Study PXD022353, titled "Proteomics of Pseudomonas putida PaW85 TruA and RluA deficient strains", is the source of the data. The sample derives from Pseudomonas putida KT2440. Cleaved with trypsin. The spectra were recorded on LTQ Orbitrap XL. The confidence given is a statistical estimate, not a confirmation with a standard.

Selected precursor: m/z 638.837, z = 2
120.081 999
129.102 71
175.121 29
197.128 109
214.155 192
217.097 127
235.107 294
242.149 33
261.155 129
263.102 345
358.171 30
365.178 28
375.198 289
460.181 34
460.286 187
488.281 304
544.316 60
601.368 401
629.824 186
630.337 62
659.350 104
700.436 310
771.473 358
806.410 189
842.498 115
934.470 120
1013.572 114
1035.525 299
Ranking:
1. QLTGAFDANIAR (high)
Mods: none; Chemical formula: C55H89N17O18; Calculated monoisotopic mass: 1275.6571 Da; Explained intensity: 40%; Protein's organism: Pseudomonas putida
Matched peaks: 120.08 immonium F | 175.12 y1 | 214.16 a2 | 242.15 b2 | 544.32 y5 | 629.82 prec-H2O 2+ | 659.35 y6 | 806.41 y7 | 934.47 y9 | 1035.53 y10
Likely also present: FDGNAAVLLNNK/2 at m/z 638.34, with 261.16 y2 | 263.10 b2 | 375.20 y3 | 488.28 y4 | 601.37 y5 | 700.44 y6 | 771.47 y7 | 1013.57 y10